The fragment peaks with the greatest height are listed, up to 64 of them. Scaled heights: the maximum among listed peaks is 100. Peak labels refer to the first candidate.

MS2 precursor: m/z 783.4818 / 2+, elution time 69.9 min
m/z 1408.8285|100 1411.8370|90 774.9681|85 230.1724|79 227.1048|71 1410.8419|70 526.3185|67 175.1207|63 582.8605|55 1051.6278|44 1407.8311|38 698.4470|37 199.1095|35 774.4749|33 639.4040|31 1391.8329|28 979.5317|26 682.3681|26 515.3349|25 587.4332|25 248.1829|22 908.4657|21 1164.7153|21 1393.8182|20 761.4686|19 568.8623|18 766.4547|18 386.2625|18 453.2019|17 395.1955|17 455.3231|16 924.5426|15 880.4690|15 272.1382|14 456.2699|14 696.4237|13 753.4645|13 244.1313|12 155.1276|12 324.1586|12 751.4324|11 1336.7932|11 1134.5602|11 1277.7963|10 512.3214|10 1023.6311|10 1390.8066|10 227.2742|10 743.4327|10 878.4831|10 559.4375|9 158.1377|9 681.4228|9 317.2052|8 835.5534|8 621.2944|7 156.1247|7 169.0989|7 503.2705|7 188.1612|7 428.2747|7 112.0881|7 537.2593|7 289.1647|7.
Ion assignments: y1 175.1207 | y2 289.1647 | y4 515.3349 | y7 878.4831 | y8 979.5317 | b1 587.4332 | b3 835.5534 | b5 1051.6278 | b5^2+ 526.3185 | b6 1164.7153 | b6^2+ 582.8605 | b7 1277.7963 | b7^2+ 639.4040 | b8 1391.8329 | b8^2+ 696.4237 | y2-NH3 272.1382 | a1 559.4375 | a5 1023.6311 | precursor-H2O^2+ 774.4749 | precursor-NH3^2+ 774.9681 | R-NH3 immonium 112.0881 | whole tag 230.1724
Proposed peptide: (tmt)-K(tmt)TFSEILNR
ID confidence: near certain, 99%
Runners-up: n/a
Molecular formula: C65[13C]8H122N16[15N]2O19 | Calculated mass: 1564.9343 Da | Precursor mass error: +9.4 ppm | Explained intensity: 43% | Protein's organism: Homo sapiens | Termini: one end was not made by the enzyme

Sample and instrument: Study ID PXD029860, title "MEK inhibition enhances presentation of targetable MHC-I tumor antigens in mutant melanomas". Sample source (organism): Homo sapiens. Sample details: strain: SK-MEL-28; material: melanoma cells. Cleaved with trypsin. The instrument in this experiment was Orbitrap Exploris 480; ions were fragmented by HCD.